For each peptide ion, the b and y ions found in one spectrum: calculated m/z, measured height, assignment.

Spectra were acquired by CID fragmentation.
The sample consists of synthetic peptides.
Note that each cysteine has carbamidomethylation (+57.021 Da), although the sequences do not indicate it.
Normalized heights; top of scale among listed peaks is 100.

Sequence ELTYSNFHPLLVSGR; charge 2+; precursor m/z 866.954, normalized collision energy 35
(243.1339, 1) <b2>
(319.1725, 6) <y3>
(344.1816, 1) <b3>
(371.2345, 1) <y7++>
(418.2408, 11) <y4>
(439.7640, 2) <y8++>
(507.2449, 3) <b4>
(513.2982, 3) <y9++>
(531.3250, 9) <y5>
(545.2536, 6) <b9++>
(570.3196, 1) <y10++>
(613.8356, 11) <y11++>
(644.4090, 4) <y6>
(658.3377, 2) <b11++>
(695.3673, 13) <y12++>
(708.3199, 2) <b6>
(741.4617, 100) <y7>
(745.8912, 26) <y13++>
(751.3879, 3) <b13++>
(779.8986, 2) <b14++>
(802.4332, 11) <y14++>
(855.3883, 15) <b7>
(878.5207, 36) <y8>
(992.4472, 34) <b8>
(1025.5891, 20) <y9>
(1089.5000, 3) <b9>
(1139.6320, 10) <y10>
(1202.5841, 10) <b10>
(1226.6641, 16) <y11>
(1315.6681, 7) <b11>
(1389.7274, 3) <y12>
(1414.7366, 12) <b12>
(1490.7750, 1) <y13>
(1501.7686, 1) <b13>
(1558.7900, 2) <b14>

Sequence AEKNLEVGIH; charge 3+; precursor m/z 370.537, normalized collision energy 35
(156.0768, 9) <y1>
(163.5948, 1) <y3++>
(201.0870, 19) <b2>
(213.1290, 14) <y4++>
(222.1161, 1) <b4++>
(269.1608, 5) <y2>
(277.6503, 2) <y5++>
(278.6581, 5) <b5++>
(326.1823, 56) <y3>
(329.1819, 47) <b3>
(334.1923, 22) <y6++>
(343.1794, 81) <b6++>
(391.2138, 1) <y7++>
(392.7136, 8) <b7++>
(421.2243, 1) <b8++>
(425.2507, 100) <y4>
(443.2249, 5) <b4>
(455.2613, 94) <y8++>
(519.7825, 20) <y9++>
(554.2933, 13) <y5>
(556.3090, 10) <b5>
(667.3774, 1) <y6>
(685.3515, 16) <b6>
(781.4203, 1) <y7>
(784.4199, 1) <b7>
(841.4414, 1) <b8>

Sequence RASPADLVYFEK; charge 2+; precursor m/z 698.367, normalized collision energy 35
(228.1455, 4) <b2>
(276.1554, 33) <y2>
(299.6508, 4) <b6++>
(315.1775, 7) <b3>
(356.1928, 12) <b7++>
(412.2303, 13) <b4>
(423.2238, 65) <y3>
(457.2369, 11) <y7++>
(483.2674, 8) <b5>
(487.2587, 33) <b9++>
(541.2819, 28) <y9++>
(586.2871, 66) <y4>
(598.2944, 100) <b6>
(620.3164, 33) <y11++>
(625.3142, 25) <b11++>
(685.3555, 12) <y5>
(711.3784, 27) <b7>
(798.4396, 58) <y6>
(810.4468, 92) <b8>
(913.4666, 15) <y7>
(973.5101, 98) <b9>
(984.5037, 14) <y8>
(1081.5564, 8) <y9>
(1120.5786, 63) <b10>
(1168.5885, 5) <y10>
(1239.6256, 7) <y11>
(1249.6212, 60) <b11>

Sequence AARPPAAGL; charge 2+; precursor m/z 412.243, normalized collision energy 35
(132.1019, 15) <y1>
(143.0815, 14) <b2>
(189.1234, 52) <y2>
(247.1477, 1) <b5++>
(260.1605, 21) <y3>
(282.6663, 1) <b6++>
(299.1826, 47) <b3>
(318.1848, 7) <b7++>
(331.1976, 1) <y4>
(341.2057, 2) <y7++>
(346.6956, 55) <b8++>
(376.7243, 2) <y8++>
(396.2354, 1) <b4>
(428.2504, 1) <y5>
(493.2881, 1) <b5>
(525.3031, 47) <y6>
(564.3253, 42) <b6>
(635.3624, 100) <b7>
(681.4042, 11) <y7>
(692.3839, 61) <b8>
(752.4413, 1) <y8>

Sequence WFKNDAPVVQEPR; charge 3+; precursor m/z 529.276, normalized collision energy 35
(175.1190, 2) <y1>
(201.1108, 1) <y3++>
(231.6286, 1) <b3++>
(265.1401, 3) <y4++>
(272.1717, 25) <y2>
(314.6743, 13) <y5++>
(334.1550, 2) <b2>
(346.1635, 1) <b5++>
(364.2085, 2) <y6++>
(381.6821, 16) <b6++>
(401.2143, 18) <y3>
(412.7349, 100) <y7++>
(430.2085, 17) <b7++>
(448.2534, 3) <y8++>
(462.2500, 2) <b3>
(479.7427, 34) <b8++>
(529.2729, 1) <y4>
(529.2769, 1) <b9++>
(562.7884, 1) <y10++>
(576.2929, 3) <b4>
(593.3062, 12) <b10++>
(626.8359, 8) <y11++>
(628.3413, 36) <y5>
(657.8275, 9) <b11++>
(691.3198, 3) <b5>
(700.3701, 5) <y12++>
(727.4097, 14) <y6>
(762.3569, 48) <b6>
(824.4625, 21) <y7>
(859.4097, 1) <b7>
(895.4996, 1) <y8>
(958.4781, 8) <b8>
(1010.5266, 1) <y9>
(1057.5465, 3) <b9>

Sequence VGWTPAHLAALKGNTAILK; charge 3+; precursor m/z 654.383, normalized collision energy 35
(187.1441, 1) <y3++>
(260.1969, 2) <y2>
(273.1865, 1) <y5++>
(330.2080, 1) <y6++>
(343.1765, 3) <b3>
(373.2809, 2) <y3>
(375.1901, 1) <b7++>
(422.7662, 3) <y8++>
(444.2242, 8) <b4>
(444.3181, 8) <y4>
(467.2507, 2) <b9++>
(479.3082, 3) <y9++>
(502.7693, 5) <b10++>
(541.2769, 4) <b5>
(545.3657, 5) <y5>
(550.3453, 4) <y11++>
(559.3113, 3) <b11++>
(606.8873, 4) <y12++>
(612.3140, 5) <b6>
(623.3588, 11) <b12++>
(659.4086, 2) <y6>
(675.4168, 3) <y13++>
(708.8909, 4) <b14++>
(710.9354, 6) <y14++>
(716.4301, 11) <y7>
(749.3729, 3) <b7>
(759.4148, 100) <b15++>
(759.4617, 100) <y15++>
(809.9856, 51) <y16++>
(844.5251, 5) <y8>
(851.4754, 5) <b17++>
(862.4570, 3) <b8>
(903.0253, 15) <y17++>
(908.0174, 11) <b18++>
(931.5359, 21) <y18++>
(933.4941, 2) <b9>
(957.6091, 1) <y9>
(1004.5312, 1) <b10>
(1028.6462, 1) <y10>
(1099.6833, 2) <y11>
(1117.6152, 3) <b11>
(1212.7675, 1) <y12>
(1245.7102, 1) <b12>
(1416.7747, 1) <b14>
(1420.8634, 1) <y14>
(1618.9639, 1) <y16>

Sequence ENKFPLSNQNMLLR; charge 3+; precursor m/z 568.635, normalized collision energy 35
(175.1190, 18) <y1>
(201.1472, 4) <y3++>
(244.0928, 7) <b2>
(260.1317, 4) <b4++>
(288.2030, 22) <y2>
(365.2001, 7) <b6++>
(372.1878, 6) <b3>
(387.7182, 14) <y6++>
(401.2871, 36) <y3>
(444.7396, 24) <y7++>
(488.2556, 43) <y8++>
(519.2562, 9) <b4>
(529.7669, 6) <b9++>
(532.3276, 32) <y4>
(544.7977, 11) <y9++>
(593.3240, 100) <y10++>
(616.3090, 3) <b5>
(646.3705, 53) <y5>
(652.3086, 25) <b11++>
(666.8583, 42) <y11++>
(729.3930, 5) <b6>
(730.9058, 12) <y12++>
(774.4291, 21) <y6>
(787.9272, 10) <y13++>
(816.4250, 5) <b7>
(888.4720, 8) <y7>
(930.4680, 1) <b8>
(975.5040, 9) <y8>

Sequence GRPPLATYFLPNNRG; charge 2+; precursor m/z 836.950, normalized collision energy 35
(311.1826, 1) <b3>
(346.1833, 3) <y3>
(347.2057, 1) <b7++>
(408.2354, 2) <b4>
(409.2194, 2) <y7++>
(460.2263, 2) <y4>
(490.7511, 1) <y8++>
(502.2716, 2) <b9++>
(521.3195, 3) <b5>
(541.2749, 3) <y9++>
(557.2791, 25) <y5>
(576.7935, 2) <y10++>
(592.3566, 6) <b6>
(607.3400, 1) <b11++>
(633.3355, 3) <y11++>
(664.3615, 9) <b12++>
(670.3631, 13) <y6>
(681.8619, 3) <y12++>
(693.4042, 9) <b7>
(721.3830, 14) <b13++>
(730.3882, 83) <y13++>
(799.4335, 67) <b14++>
(808.4388, 36) <y14++>
(817.4315, 20) <y7>
(856.4676, 9) <b8>
(980.4948, 15) <y8>
(1003.5359, 15) <b9>
(1081.5425, 16) <y9>
(1116.6200, 54) <b10>
(1152.5796, 16) <y10>
(1213.6729, 3) <b11>
(1265.6637, 3) <y11>
(1327.7157, 6) <b12>
(1362.7164, 8) <y12>
(1441.7587, 6) <b13>
(1459.7692, 100) <y13>

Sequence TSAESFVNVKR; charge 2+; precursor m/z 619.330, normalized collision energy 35
(175.1190, 4) <y1>
(189.0870, 1) <b2>
(260.1241, 4) <b3>
(303.2139, 15) <y2>
(308.2005, 4) <y5++>
(381.7347, 4) <y6++>
(389.1667, 13) <b4>
(402.2823, 18) <y3>
(425.2507, 20) <y7++>
(476.1987, 8) <b5>
(489.7720, 21) <y8++>
(516.3253, 54) <y4>
(525.2905, 100) <y9++>
(532.2745, 4) <b10++>
(568.8066, 40) <y10++>
(615.3937, 6) <y5>
(623.2672, 1) <b6>
(722.3356, 4) <b7>
(762.4621, 52) <y6>
(836.3785, 5) <b8>
(849.4941, 94) <y7>
(935.4469, 8) <b9>
(978.5367, 20) <y8>
(1049.5739, 12) <y9>
(1063.5419, 8) <b10>
(1136.6058, 1) <y10>

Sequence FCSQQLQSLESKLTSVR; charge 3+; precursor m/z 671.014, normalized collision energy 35
(274.1874, 1) <y2>
(288.1792, 1) <y5++>
(308.1064, 9) <b2>
(352.2267, 1) <y6++>
(361.2194, 1) <y3>
(395.1384, 3) <b3>
(395.7427, 3) <y7++>
(460.2640, 2) <y8++>
(462.2671, 3) <y4>
(516.8060, 1) <y9++>
(523.1970, 1) <b4>
(560.3220, 5) <y10++>
(575.3511, 3) <y5>
(624.3513, 7) <y11++>
(651.2555, 2) <b5>
(680.8934, 7) <y12++>
(703.4461, 1) <y6>
(718.8456, 1) <b12++>
(744.9227, 12) <y13++>
(764.3396, 1) <b6>
(775.3876, 1) <b13++>
(790.4781, 2) <y7>
(808.9520, 8) <y14++>
(825.9114, 1) <b14++>
(852.4680, 100) <y15++>
(869.4274, 2) <b15++>
(892.3982, 3) <b7>
(918.9617, 1) <b16++>
(919.5208, 1) <y8>
(932.4833, 8) <y16++>
(979.4302, 1) <b8>
(1032.6047, 1) <y9>
(1092.5143, 1) <b9>
(1119.6368, 1) <y10>
(1221.5569, 1) <b10>
(1247.6954, 1) <y11>
(1308.5889, 1) <b11>
(1360.7794, 1) <y12>
(1436.6838, 1) <b12>

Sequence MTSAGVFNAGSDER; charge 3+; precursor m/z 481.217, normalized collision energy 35
(175.1190, 5) <y1>
(210.0979, 1) <y3++>
(233.0954, 27) <b2>
(282.1246, 5) <y5++>
(304.1616, 14) <y2>
(317.6432, 9) <y6++>
(374.6646, 50) <y7++>
(391.1646, 11) <b4>
(419.1885, 15) <y3>
(448.1860, 63) <b5>
(448.1989, 63) <y8++>
(497.7331, 2) <y9++>
(506.2205, 11) <y4>
(526.2438, 12) <y10++>
(547.2545, 73) <b6>
(561.7623, 9) <y11++>
(563.2420, 100) <y5>
(605.2784, 76) <y12++>
(634.2791, 28) <y6>
(655.8022, 35) <y13++>
(694.3229, 24) <b7>
(748.3220, 18) <y7>
(808.3658, 26) <b8>
(879.4029, 3) <b9>
(895.3904, 1) <y8>
(936.4244, 1) <b10>
(994.4589, 1) <y9>
(1138.4834, 1) <b12>